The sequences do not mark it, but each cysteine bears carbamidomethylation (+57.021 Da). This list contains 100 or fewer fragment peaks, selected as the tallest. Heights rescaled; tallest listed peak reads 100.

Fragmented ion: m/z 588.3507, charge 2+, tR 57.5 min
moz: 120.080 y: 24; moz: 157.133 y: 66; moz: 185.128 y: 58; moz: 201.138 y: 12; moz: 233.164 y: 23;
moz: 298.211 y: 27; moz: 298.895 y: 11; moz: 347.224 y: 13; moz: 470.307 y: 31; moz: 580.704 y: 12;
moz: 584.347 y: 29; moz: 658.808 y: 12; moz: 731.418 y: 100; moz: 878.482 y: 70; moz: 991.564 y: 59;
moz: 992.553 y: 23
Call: AILFFNPVVR (firm)
Modified residues: none; Precursor error: +0.5 ppm; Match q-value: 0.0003; Taxon: Caenorhabditis elegans; Order not shown by the fragments: A1-I2, P7-R10
Ions assigned:
y4 470.31
y5 +N 584.35
y6 +F 731.42
y7 +F 878.48
y8 +L 991.56
b2 +AI 185.13
b3 +L 298.21
a2 157.13
F immonium 120.08

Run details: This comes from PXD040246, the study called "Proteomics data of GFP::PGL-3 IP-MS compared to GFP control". The sample was prepared from Caenorhabditis elegans. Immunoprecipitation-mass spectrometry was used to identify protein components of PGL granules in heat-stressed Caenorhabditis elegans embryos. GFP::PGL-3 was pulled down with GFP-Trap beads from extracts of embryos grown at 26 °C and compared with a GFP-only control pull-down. Experimental condition: material: embryos; treatment: heat stress (26 °C); extract: GFP-Trap immunoprecipitation. The peptides come from proteins digested with trypsin. MS2 spectra: HCD, acquired on Orbitrap Exploris 480.